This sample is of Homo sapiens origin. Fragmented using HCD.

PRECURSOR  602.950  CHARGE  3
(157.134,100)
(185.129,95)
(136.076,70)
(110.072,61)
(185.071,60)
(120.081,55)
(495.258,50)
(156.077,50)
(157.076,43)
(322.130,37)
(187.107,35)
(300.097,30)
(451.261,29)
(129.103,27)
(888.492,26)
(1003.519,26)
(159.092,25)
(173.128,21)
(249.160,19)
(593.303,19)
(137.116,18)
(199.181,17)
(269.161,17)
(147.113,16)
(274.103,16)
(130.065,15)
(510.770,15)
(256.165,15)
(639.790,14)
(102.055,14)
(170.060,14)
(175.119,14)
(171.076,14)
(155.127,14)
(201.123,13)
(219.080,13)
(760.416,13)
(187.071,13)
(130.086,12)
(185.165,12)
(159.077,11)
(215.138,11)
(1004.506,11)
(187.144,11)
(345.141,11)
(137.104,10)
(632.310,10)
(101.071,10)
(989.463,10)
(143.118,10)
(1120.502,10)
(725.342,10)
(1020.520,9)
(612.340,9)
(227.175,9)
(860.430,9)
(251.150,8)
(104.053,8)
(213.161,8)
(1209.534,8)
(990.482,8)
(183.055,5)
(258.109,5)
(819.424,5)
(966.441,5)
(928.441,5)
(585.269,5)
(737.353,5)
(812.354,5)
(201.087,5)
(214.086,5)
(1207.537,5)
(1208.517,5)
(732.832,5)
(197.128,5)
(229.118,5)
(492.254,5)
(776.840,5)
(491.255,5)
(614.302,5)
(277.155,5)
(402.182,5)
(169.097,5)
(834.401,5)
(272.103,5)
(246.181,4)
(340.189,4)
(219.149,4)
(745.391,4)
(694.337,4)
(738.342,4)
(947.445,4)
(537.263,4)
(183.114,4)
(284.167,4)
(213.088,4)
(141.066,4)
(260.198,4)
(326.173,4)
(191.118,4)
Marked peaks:
ion	m/z
y1 +H	156.08
y2 +I	269.16
y4 +PE	495.26
y5 +H	632.31
y6 +L	745.39
y7 +D	860.43
y8 +E	989.46
y9 +M	1120.50
y10 +S	1207.54
y11(2+) +A	639.79
y13(2+) +GE	732.83
b2 +AL	185.13
b3 +A	256.17
y2-18	251.15
y5-18	614.30
a2	157.13
int(GEA)	258.11
int(SGE)	274.10
int(PEI)	340.19
int(ASGE)	345.14
immonium E	102.06
immonium M	104.05
immonium H	110.07
Ranked matches:
  ALASGEASMEDLHPEIH (high)
PTMs: none
Chemical formula: C76H119N21O28S
Monoisotopic mass: 1805.8254 Da
Bonds covered: 13 of 16
Source protein: Spatacsin (SPG11, Q96JI7)
Residues: 1916-1932
Organism: Homo sapiens
Residues the ladder does not order: A1-L2, G5-E6, P14-E15